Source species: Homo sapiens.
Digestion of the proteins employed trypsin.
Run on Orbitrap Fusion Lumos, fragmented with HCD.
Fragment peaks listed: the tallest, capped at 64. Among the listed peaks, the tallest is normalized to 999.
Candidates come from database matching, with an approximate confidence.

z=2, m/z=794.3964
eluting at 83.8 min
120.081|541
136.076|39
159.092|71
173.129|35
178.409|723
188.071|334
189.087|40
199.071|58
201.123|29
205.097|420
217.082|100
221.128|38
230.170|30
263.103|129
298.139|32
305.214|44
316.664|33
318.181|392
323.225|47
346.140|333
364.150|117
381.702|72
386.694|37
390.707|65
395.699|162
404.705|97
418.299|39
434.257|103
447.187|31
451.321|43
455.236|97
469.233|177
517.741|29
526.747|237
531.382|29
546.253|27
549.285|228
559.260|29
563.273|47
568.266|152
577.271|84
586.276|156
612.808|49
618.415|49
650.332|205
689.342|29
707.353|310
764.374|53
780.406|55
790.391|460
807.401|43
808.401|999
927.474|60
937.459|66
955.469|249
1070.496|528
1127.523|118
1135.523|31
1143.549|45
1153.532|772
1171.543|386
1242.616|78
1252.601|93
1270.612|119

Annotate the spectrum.
205.097 y1
318.181 y2
434.257 b1
549.285 b2
650.332 b3
707.353 b4
808.401 b5
955.469 b6
1070.496 b7
1171.543 b8
1270.612 b9
689.342 b4-H2O
790.391 b5-H2O
937.459 b6-H2O
1153.532 b8-H2O
1252.601 b9-H2O
780.406 a5
927.474 a6
1143.549 a8
1242.616 a9
173.129 int. TV-CO
189.087 int. DT-CO
199.071 int. DT-H2O
201.123 int. TV
217.082 int. DT
263.103 int. FD
346.140 int. TFD-H2O
364.150 int. TFD
120.081 F immonium
159.092 W immonium
305.214 tag ion

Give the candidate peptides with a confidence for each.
{"[TMTpro]-EDTGTFDTVLW": 0.99}

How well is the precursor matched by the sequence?
The m/z should be 794.3967 in theory, so the error is -0.4 ppm.